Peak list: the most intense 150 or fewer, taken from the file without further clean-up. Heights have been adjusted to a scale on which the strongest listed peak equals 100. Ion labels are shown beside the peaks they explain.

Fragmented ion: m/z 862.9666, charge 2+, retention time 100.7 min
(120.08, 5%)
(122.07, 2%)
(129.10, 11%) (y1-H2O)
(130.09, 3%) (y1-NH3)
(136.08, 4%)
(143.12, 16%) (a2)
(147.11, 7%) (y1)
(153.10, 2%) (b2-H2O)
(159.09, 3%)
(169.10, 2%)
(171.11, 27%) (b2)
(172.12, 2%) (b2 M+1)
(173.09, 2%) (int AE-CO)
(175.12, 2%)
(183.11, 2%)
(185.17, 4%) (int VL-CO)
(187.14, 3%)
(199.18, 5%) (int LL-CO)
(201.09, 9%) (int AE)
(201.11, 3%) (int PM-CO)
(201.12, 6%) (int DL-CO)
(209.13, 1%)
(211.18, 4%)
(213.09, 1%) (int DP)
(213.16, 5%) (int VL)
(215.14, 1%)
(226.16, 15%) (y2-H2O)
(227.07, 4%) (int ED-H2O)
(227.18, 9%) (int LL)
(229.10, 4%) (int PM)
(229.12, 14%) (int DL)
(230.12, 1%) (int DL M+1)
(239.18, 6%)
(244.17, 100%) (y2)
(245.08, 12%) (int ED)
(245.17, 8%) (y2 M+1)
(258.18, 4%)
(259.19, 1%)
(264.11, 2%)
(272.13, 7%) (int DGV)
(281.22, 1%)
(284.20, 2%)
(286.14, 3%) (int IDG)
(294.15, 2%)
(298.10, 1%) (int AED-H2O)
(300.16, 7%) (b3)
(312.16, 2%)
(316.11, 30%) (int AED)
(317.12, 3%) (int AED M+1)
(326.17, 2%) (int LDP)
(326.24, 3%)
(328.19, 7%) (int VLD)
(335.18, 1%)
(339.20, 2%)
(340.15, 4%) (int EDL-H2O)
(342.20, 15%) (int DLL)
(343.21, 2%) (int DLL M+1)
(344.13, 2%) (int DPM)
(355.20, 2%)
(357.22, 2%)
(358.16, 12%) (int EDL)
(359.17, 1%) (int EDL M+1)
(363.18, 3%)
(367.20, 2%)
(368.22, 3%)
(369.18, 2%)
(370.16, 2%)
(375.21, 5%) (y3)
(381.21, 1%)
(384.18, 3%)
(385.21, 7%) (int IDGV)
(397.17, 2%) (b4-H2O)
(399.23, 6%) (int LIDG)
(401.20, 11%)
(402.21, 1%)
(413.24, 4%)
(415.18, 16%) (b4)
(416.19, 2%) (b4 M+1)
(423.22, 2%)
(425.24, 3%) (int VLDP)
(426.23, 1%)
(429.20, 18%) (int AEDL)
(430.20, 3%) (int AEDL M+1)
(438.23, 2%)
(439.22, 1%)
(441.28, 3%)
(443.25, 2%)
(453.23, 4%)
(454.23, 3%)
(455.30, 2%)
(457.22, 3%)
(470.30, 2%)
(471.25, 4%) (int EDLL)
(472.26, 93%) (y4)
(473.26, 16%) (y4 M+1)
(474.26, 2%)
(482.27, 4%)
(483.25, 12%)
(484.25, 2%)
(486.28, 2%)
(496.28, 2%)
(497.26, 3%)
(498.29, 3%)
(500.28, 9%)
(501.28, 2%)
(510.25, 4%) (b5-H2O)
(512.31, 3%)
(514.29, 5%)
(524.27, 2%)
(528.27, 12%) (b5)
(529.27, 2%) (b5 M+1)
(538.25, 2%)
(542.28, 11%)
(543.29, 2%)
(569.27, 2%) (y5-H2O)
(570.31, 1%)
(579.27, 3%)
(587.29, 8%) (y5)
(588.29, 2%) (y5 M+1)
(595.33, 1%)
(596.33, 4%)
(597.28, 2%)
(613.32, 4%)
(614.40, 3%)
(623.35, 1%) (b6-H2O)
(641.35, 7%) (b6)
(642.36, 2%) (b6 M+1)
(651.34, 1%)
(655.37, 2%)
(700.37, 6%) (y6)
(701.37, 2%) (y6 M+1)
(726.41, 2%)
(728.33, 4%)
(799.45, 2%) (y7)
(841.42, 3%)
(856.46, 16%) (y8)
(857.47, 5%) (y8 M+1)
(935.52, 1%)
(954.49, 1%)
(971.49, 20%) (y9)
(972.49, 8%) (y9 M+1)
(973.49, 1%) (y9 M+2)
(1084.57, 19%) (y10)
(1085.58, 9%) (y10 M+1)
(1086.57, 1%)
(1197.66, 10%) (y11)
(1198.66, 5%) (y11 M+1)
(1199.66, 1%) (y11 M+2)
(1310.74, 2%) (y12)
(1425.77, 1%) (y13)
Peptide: VAEDLLIDGVLDPMPK
Assignment confidence: confident
Lower-ranked matches: none close
Modifications: none
Bond coverage: 14 of 15
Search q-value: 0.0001
Precursor neutral mass: 1723.919 Da
Residues whose order the peaks leave open: V1-A2

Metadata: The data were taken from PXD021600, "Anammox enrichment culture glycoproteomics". The study's record names Candidatus Kuenenia stuttgartensis and Candidatus Brocadia sapporoensis. The sample: material: enrichment culture biomass. The digesting enzyme was trypsin. These are HCD spectra acquired on Q Exactive.